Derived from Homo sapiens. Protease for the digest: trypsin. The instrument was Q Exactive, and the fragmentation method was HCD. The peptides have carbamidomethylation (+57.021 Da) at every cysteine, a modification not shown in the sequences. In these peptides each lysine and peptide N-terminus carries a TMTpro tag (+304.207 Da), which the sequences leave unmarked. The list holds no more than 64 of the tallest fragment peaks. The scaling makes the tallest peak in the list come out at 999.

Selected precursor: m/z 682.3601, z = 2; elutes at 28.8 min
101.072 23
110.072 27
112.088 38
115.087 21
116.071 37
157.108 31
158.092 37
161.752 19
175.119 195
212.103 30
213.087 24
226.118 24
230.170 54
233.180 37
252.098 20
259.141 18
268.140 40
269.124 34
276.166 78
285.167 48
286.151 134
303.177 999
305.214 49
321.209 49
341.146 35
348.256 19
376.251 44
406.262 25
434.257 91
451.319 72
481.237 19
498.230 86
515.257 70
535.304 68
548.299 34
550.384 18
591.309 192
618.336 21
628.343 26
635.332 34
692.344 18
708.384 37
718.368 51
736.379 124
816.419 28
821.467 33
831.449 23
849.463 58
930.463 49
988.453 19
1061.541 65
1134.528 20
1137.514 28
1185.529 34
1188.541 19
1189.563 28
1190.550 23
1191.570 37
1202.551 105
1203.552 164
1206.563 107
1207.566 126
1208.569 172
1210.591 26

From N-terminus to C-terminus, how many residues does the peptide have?
A total of 9 residues.

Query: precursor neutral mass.
Evaluating 2 × (m/z − 1.00728) gives 1362.706 Da.

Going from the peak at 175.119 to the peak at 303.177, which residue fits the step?
Gap 128.058: glutamine (Q), residue mass 128.059.

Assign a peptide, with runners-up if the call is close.
ENSTIPDQR (99%)

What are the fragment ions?
101.072 is imm(Q), 112.088 is imm(R-NH3), 157.108 is y1-H2O, 158.092 is y1-NH3, 175.119 is y1, 213.087 is int(PD), 285.167 is y2-H2O, 286.151 is y2-NH3, 303.177 is y2, 305.214 is intact tag, 341.146 is int(PDQ), 406.262 is a1, 434.257 is b1, 498.230 is y4-NH3, 515.257 is y4, 548.299 is b2, 628.343 is y5, 635.332 is b3, 708.384 is a4, 718.368 is b4-H2O, 736.379 is b4, 816.419 is y7, 821.467 is a5, 831.449 is b5-H2O, 849.463 is b5, 930.463 is y8, 1061.541 is b7

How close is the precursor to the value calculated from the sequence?
Calculated m/z 682.3605 implies an error of -0.5 ppm.